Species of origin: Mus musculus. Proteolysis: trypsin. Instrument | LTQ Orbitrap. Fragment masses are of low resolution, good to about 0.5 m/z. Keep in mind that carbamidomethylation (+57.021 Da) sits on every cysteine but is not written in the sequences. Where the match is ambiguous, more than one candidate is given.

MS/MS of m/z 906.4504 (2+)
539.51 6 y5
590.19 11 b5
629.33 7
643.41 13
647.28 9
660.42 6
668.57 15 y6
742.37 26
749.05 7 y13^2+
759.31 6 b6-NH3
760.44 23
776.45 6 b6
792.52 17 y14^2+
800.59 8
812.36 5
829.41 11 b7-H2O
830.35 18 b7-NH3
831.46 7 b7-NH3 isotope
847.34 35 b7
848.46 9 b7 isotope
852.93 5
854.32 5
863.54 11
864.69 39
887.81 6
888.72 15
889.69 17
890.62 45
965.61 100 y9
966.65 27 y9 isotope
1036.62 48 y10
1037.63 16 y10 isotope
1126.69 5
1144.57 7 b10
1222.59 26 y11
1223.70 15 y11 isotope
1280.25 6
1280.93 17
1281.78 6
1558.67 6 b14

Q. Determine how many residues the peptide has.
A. It has 16 residues.

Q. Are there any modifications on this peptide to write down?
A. Yes, it carries a heavy SILAC label on K16.

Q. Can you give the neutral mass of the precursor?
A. (m/z − 1.00728) × 2 = 1810.886 Da.

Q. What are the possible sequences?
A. DISNCWAPTVETAITK[+6.0201]
Estimated probability: 0.99

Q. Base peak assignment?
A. The m/z 965.61 peak is y9, meaning the last 9 residues (PTVETAITK), charge 1+.

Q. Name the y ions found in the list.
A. y5, y6, y9, y10, y11, y13 and y14.

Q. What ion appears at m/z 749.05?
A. m/z 749.05: y13^2+, the last 13 residues (NCWAPTVETAITK), charge 2+.